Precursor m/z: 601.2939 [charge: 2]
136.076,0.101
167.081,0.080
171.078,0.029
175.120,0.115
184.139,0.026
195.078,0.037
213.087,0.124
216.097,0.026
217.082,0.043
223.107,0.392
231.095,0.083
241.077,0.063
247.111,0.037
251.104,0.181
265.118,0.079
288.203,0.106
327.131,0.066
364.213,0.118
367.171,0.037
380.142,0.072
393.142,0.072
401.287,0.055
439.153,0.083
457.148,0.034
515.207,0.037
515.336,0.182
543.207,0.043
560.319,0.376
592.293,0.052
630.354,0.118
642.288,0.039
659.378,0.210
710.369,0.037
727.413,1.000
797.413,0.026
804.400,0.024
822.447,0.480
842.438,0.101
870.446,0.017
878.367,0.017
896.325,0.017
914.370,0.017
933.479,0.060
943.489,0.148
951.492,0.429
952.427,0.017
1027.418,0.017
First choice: EETDPDNILR [90%]
Modified residues: none
Calculated mass: 1200.5622 Da
Error: +9.1 ppm
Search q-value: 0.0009
Precursor neutral mass: 1200.573 Da
Peaks accounted for: 727.413 (y6), 515.336 (y4), 943.489 (y8), 213.087 (internal-DP), 364.213 (y6++), 630.354 (y5), 175.120 (y1), 288.203 (y2), 842.438 (y7), 231.095 (a2), 327.131 (internal-PDN), 241.077 (b2-H2O), 401.287 (y3), 592.293 (precursor-H2O++), 217.082 (internal-TD), 914.370 (b8)

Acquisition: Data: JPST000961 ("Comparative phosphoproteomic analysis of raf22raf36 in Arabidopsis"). The sample is from Arabidopsis thaliana. Digest: trypsin. MS/MS acquired on TripleTOF 5600.